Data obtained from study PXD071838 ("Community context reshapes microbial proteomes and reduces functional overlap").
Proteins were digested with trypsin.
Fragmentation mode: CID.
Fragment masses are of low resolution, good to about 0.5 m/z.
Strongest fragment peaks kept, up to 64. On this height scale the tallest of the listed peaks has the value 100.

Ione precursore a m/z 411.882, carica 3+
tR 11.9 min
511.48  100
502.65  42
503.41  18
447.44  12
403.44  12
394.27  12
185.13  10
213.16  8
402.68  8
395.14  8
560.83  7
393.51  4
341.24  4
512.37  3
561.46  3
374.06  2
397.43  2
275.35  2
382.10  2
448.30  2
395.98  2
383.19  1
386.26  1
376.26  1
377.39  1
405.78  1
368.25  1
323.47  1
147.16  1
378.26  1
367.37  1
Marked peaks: 185.13 a_2, 213.16 b_2, 341.24 b_3, 394.27 b_4-H2O, 402.68 y_7-H2O++, 447.44 y_8++, 502.65 y_9-H2O++ or y_9-NH3++, 511.48 y_9++, 560.83 y_10++
First choice: LVQASSDEEKK [confident, 99%]
Modified residues: none
Formula: C51H88N14O21
Monoisotopic mass: 1232.6248 Da
Share of listed intensity explained: 75%
Measured neutral mass: 1232.624 Da